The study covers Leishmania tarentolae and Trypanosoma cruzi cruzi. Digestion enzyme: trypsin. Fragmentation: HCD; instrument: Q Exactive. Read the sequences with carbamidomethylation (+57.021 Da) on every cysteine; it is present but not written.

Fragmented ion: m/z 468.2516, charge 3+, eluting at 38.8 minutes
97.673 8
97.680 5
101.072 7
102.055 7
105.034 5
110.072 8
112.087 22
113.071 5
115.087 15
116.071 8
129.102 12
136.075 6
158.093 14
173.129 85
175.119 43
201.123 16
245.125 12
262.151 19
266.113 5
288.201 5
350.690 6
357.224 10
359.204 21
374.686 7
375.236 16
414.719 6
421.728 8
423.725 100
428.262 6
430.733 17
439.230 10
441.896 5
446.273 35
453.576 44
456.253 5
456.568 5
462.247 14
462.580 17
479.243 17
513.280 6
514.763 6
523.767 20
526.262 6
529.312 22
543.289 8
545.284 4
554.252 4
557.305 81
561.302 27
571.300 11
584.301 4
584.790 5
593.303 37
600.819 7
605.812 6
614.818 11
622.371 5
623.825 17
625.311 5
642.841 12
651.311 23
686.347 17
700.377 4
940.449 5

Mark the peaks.
102.055 (imm(E)), 112.087 (imm(R-NH3)), 158.093 (y1-NH3+), 173.129 (a2+), 175.119 (y1+), 201.123 (b2+), 245.125 (y2-NH3+), 262.151 (y2+), 350.690 (y6-NH3++), 357.224 (b3+), 359.204 (y6++), 375.236 (y3+), 414.719 (y7-H2O++), 421.728 (b7++), 423.725 (y7++), 428.262 (b4+), 446.273 (y4+), 462.247 (prec-H2O+++), 462.580 (prec-NH3+++), 479.243 (b8++), 514.763 (b9++), 523.767 (y9++), 529.312 (a5+), 543.289 (y5-H2O+), 557.305 (b5+), 561.302 (y5+), 571.300 (b10++), 593.303 (y10-NH3++), 605.812 (b11-H2O++), 614.818 (b11++), 642.841 (y11-NH3++), 686.347 (b6+), 700.377 (y6-NH3+), 940.449 (b8-NH3+)

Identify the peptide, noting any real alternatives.
TVRAEERDALSR
Confidence: firm
Competing matches: -

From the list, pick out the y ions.
y1, y2, y3, y4, y5, y6, y7 and y9.

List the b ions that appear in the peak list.
b2, b3, b4, b5, b6, b7, b8, b9, b10 and b11.

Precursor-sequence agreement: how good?
Theory gives m/z 468.2514; the error is then +0.4 ppm.